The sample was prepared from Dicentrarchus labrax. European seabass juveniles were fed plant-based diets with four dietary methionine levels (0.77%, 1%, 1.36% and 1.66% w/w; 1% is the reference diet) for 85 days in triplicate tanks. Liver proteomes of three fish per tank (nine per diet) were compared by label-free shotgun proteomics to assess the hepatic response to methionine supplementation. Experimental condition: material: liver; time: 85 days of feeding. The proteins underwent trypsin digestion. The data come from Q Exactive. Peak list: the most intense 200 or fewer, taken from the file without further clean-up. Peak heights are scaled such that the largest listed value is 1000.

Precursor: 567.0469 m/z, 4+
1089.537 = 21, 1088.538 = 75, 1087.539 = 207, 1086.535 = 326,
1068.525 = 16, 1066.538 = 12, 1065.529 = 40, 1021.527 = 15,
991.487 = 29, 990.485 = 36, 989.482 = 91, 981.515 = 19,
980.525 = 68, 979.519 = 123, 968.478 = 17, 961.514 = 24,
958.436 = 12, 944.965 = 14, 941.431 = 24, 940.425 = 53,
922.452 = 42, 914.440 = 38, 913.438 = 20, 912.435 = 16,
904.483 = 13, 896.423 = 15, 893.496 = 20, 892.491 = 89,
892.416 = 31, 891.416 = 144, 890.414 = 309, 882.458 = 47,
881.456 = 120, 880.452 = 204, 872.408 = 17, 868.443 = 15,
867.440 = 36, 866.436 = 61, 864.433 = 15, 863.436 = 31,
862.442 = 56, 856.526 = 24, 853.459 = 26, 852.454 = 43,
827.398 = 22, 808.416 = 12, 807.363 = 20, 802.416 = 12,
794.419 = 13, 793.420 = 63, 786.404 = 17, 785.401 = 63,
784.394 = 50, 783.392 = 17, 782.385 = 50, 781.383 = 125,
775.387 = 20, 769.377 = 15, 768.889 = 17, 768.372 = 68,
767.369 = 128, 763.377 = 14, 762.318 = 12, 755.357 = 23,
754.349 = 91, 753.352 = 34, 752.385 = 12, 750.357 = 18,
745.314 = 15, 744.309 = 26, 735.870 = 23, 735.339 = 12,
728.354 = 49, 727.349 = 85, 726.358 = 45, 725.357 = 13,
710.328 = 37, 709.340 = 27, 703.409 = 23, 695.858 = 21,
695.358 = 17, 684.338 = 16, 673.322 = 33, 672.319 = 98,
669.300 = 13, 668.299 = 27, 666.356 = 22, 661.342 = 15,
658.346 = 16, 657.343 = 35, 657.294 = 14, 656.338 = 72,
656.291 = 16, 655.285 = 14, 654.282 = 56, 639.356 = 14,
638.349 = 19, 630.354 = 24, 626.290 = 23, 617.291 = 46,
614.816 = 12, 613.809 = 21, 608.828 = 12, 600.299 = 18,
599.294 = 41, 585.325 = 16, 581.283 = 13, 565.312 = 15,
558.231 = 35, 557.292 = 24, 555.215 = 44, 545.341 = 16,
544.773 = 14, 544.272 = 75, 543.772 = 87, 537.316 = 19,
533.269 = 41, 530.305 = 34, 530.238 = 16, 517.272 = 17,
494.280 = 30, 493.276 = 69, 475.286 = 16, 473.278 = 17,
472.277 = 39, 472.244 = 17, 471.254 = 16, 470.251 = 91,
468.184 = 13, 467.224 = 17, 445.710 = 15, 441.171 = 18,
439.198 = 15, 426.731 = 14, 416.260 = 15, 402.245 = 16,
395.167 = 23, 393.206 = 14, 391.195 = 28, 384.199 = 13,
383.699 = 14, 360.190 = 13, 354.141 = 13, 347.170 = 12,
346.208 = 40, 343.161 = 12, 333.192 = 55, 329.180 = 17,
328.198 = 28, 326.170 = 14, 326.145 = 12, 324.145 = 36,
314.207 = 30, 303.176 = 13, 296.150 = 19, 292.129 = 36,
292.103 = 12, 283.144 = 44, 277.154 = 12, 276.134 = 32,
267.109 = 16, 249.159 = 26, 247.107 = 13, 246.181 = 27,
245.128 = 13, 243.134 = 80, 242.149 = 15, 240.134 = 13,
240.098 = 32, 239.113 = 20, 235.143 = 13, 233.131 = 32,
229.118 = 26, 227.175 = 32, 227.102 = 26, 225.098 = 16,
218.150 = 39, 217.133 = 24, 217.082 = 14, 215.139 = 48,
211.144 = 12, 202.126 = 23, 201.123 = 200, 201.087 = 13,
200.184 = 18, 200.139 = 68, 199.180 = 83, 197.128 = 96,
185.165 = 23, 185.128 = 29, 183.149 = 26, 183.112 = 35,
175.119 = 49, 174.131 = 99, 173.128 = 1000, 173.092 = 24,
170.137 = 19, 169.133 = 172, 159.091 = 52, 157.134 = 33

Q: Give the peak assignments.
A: y2 (333.19), y3 (470.25), y4 (599.29), y5 (727.35), y6 (890.41), y6²⁺ (445.71), y7 (989.48), y8 (1086.54), y8²⁺ (543.77), b2 (201.12), b3 (314.21), y4-H2O (581.28), y5-H2O (709.34), y5-NH3 (710.33), y6-H2O (872.41), y8-H2O (1068.53), b2-H2O (183.11), a2 (173.13), internal VP-CO (169.13), internal VP (197.13), internal IL-CO (199.18), internal TD (217.08), internal SH (225.10), internal IL (227.18), internal HT (239.11), internal EH (267.11), internal YQ (292.13), internal HW-CO (296.15), internal HW (324.15), internal SHT (326.15), internal HTD (354.14), internal PVY (360.19), internal VYQ (391.20), internal QEH (395.17), internal SHTD (441.17), internal YQEH (558.23), internal PVYQE (617.29), internal PVYQEH (754.35), imm(W) (159.09), internal VP-CO iso1 (170.14), a2 iso1 (174.13), internal IL-CO iso1 (200.18), b2 iso1 (202.13), y3 iso1 (471.25), y8²⁺ iso1 (544.27), y8²⁺ iso2 (544.77), y4 iso1 (600.30), y5 iso1 (728.35), internal PVYQEH iso1 (755.36), y6 iso1 (891.42), y6 iso2 (892.42), y7 iso1 (990.49), y7 iso2 (991.49), y8 iso1 (1087.54), y8 iso2 (1088.54), y8 iso3 (1089.54)

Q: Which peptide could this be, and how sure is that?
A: SILLNSHTDVVPVYQEHWK (prob. 0.99)

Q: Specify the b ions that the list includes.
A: b2 and b3.